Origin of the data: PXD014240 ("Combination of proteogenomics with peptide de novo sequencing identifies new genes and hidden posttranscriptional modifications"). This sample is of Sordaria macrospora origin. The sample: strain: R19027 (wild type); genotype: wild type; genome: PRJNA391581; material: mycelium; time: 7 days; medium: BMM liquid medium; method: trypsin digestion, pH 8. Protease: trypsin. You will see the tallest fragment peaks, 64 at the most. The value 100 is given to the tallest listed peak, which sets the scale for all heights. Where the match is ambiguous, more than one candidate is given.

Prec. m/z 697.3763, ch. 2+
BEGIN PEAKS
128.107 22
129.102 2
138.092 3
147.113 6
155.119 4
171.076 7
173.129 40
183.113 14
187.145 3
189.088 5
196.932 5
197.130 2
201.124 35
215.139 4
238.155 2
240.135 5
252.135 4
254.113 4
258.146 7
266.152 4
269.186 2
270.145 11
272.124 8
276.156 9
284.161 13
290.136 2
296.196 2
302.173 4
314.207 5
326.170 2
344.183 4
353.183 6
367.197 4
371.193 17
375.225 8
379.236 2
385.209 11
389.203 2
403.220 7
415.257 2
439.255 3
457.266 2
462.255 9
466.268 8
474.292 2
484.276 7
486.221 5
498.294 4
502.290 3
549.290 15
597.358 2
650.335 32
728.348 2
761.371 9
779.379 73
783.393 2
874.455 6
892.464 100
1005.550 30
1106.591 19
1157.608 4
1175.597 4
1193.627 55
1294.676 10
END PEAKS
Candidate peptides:
  VTSTLLETSSVEK [0.99]
Mods: none; Elemental formula: C59H104N14O24; Intensity explained: 84%; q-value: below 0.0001; Precursor neutral mass: 1392.738 Da
Peak assignments:
129.102: y1-H2O
147.113: y1
171.076: int(TS-H2O)
173.129: a2
183.113: b2-H2O
187.145: int(TL-CO)
189.088: int(TS)
197.130: int(TL-H2O)
201.124: b2
215.139: int(TL)
258.146: y2-H2O
270.145: b3-H2O
272.124: int(TST-H2O)
276.156: y2
284.161: int(STL-H2O)
290.136: int(TST)
302.173: int(STL)
326.170: int(LET-H2O)
344.183: int(LET)
371.193: b4-H2O
375.225: y3
389.203: b4
403.220: int(TSTL)
415.257: int(STLL)
457.266: int(TLLE)
462.255: y4
474.292: a5
484.276: b5-H2O
502.290: b5
549.290: y5
597.358: b6-H2O
650.335: y6
761.371: y7-H2O
779.379: y7
874.455: y8-H2O
892.464: y8
1005.550: y9
1106.591: y10
1193.627: y11
1294.676: y12